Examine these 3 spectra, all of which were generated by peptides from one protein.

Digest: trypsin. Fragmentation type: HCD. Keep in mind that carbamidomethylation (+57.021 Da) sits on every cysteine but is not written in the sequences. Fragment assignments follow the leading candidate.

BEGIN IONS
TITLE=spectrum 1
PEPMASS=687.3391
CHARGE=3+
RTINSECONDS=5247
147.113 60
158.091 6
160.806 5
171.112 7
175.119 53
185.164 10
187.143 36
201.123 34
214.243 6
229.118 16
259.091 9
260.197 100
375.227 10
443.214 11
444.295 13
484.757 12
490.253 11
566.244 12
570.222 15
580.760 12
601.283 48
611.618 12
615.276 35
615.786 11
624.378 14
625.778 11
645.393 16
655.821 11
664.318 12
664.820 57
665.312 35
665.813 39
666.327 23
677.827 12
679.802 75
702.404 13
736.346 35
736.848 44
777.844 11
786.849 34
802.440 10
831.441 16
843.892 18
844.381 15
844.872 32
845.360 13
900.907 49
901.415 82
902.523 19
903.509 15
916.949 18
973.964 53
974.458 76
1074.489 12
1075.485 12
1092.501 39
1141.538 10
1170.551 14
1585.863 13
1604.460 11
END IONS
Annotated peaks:
m/z 147.113: y1
m/z 201.123: a2
m/z 229.118: b2
m/z 260.197: y2
m/z 375.227: y3
m/z 443.214: int(LVDD)
m/z 484.757: y8^2+
m/z 490.253: y4
m/z 615.276: b10^2+
m/z 679.802: b11^2+
m/z 702.404: y6
m/z 736.346: b12^2+
m/z 736.848: b12^2+ isotope
m/z 831.441: y7
m/z 900.907: b15^2+
m/z 901.415: b15^2+ isotope
m/z 973.964: y16^2+
m/z 974.458: y16^2+ isotope
m/z 1074.489: b9-18
m/z 1075.485: b9-17
m/z 1092.501: b9
Top hit: IDEENRFSTHELVDDLK (near certain, 99%)

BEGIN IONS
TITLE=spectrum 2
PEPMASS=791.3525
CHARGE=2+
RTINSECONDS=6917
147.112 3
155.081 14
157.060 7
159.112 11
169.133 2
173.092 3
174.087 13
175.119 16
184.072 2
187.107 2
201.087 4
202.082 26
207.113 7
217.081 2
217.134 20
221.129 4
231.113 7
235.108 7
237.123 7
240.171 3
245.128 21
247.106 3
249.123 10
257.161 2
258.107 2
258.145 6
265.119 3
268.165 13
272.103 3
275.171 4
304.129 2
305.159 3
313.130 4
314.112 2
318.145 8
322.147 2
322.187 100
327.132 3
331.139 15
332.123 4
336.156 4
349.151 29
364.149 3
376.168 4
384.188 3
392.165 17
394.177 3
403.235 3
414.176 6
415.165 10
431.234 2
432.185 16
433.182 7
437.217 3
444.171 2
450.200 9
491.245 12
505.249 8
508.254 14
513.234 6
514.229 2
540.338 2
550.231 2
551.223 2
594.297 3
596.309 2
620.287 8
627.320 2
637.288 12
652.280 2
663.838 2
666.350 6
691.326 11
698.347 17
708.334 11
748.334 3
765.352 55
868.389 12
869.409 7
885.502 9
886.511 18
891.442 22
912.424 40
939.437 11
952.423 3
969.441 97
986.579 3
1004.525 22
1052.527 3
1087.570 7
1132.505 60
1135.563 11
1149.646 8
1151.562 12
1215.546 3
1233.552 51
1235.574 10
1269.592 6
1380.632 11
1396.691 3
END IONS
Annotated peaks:
m/z 173.092: int(AE-28)
m/z 174.087: a2
m/z 175.119: y1
m/z 184.072: b2-18
m/z 201.087: int(AE)
m/z 202.082: b2
m/z 207.113: int(SF-28)
m/z 221.129: int(FT-28)
m/z 231.113: int(FT-18)
m/z 235.108: int(SF)
m/z 237.123: int(TY-28)
m/z 247.106: int(TY-18)
m/z 249.123: int(FT)
m/z 258.107: int(GAE)
m/z 265.119: int(TY)
m/z 305.159: y2-17
m/z 318.145: int(SFT-18)
m/z 322.187: y2
m/z 331.139: b3-18
m/z 332.123: b3-17
m/z 336.156: int(SFT)
m/z 349.151: b3
m/z 432.185: b4-18
m/z 437.217: y3
m/z 450.200: b4
m/z 508.254: y4
m/z 637.288: y5
m/z 652.280: b6-18
m/z 708.334: y6
m/z 748.334: y7-17
m/z 765.352: y7
m/z 912.424: y8
m/z 952.423: y9-17
m/z 969.441: y9
m/z 1132.505: y10
m/z 1215.546: y11-18
m/z 1233.552: y11
m/z 1380.632: y12
Top hit: NSFTYGFGAEADFR (near certain, 99%)

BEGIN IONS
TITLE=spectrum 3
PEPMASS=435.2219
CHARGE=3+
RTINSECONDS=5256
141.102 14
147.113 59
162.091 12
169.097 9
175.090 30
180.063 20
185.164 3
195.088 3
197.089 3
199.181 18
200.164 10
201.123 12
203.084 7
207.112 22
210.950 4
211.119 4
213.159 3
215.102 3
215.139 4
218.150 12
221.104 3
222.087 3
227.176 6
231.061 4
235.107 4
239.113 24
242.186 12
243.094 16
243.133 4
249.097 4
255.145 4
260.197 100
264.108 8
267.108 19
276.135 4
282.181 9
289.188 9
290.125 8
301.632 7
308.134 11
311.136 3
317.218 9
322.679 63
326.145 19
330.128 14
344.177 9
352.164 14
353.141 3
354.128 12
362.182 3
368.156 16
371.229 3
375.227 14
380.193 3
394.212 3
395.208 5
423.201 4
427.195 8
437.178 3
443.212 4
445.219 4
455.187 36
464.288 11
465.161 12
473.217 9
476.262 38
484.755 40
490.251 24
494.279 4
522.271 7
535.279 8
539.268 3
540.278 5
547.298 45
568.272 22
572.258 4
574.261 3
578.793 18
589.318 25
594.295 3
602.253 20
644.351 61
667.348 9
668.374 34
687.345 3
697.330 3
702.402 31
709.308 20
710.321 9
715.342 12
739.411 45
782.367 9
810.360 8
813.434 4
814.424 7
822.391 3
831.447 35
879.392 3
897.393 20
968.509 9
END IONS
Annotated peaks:
m/z 147.113: y1
m/z 207.112: a2
m/z 235.107: b2
m/z 242.186: y2-18
m/z 260.197: y2
m/z 301.632: b5^2+
m/z 308.134: int(STH-18)
m/z 326.145: int(STH)
m/z 330.128: int(VDD)
m/z 362.182: int(HEL-18)
m/z 368.156: int(THE)
m/z 375.227: y3
m/z 380.193: int(HEL)
m/z 443.212: int(LVDD)
m/z 445.219: a4
m/z 455.187: int(STHE)
m/z 473.217: b4
m/z 484.755: y8^2+
m/z 490.251: y4
m/z 535.279: y9^2+
m/z 574.261: a5
m/z 578.793: y10^2+
m/z 589.318: y5
m/z 602.253: b5
m/z 687.345: a6
m/z 697.330: b6-18
m/z 702.402: y6
m/z 715.342: b6
m/z 813.434: y7-18
m/z 831.447: y7
m/z 968.509: y8
Top hit: FSTHELVDDLK (near certain, 99%)

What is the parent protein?
UDP-N-acetylmuramate:L-alanyl-gamma-D-glutamyl-meso-diaminopimelate ligase (B9G79_09325, A0A1Z3N8F0, Bdellovibrio bacteriovorus).

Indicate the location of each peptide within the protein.
NSFTYGFGAEADFR (243-256), IDEENRFSTHELVDDLK (404-420), FSTHELVDDLK (410-420).

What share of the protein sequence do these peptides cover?
7% of the protein: 31 of 469 residues.